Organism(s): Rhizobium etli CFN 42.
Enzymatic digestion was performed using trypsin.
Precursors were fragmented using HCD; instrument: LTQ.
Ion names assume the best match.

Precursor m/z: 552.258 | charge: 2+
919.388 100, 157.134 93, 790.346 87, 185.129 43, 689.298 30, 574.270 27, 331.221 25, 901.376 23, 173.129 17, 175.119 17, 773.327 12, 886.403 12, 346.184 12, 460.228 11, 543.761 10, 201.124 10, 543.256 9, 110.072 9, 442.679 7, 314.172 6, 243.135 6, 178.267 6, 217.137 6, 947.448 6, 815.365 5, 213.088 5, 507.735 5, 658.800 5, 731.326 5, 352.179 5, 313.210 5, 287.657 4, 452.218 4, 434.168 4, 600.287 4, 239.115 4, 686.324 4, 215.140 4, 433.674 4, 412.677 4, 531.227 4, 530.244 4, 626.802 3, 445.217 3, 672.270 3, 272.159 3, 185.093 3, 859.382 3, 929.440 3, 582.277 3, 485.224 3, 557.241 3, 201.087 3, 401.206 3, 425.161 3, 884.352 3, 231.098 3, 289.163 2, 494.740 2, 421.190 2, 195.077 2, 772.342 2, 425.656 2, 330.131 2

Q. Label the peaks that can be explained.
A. 157.13 [a2], 175.12 [y1], 185.13 [b2], 213.09 [int. ET-H2O], 215.14 [int. LE-CO], 231.10 [int. ET], 243.14 [int. LE], 289.16 [y2], 314.17 [b3], 346.18 [y3], 460.23 [y4], 507.74 [y9-H2O 2+], 530.24 [b5], 543.26 [precursor-H2O 2+], 543.76 [precursor-H2O 2+ isotope], 557.24 [y5-NH3], 574.27 [y5], 672.27 [y6-NH3], 689.30 [y6], 772.34 [y7-H2O], 790.35 [y7], 901.38 [y8-H2O], 919.39 [y8]

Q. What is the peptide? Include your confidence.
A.
1. ALETDNNGNR (almost certain, 99%)

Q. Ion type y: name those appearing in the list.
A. y1, y2, y3, y4, y5, y6, y7 and y8.

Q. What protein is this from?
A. ATP synthase subunit beta (atpD, Q2K3H0), residues 34 to 43.

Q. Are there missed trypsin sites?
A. Count: 0.

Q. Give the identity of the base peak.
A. That peak, m/z 919.388, is y8: the last 8 residues (ETDNNGNR), charge 1+.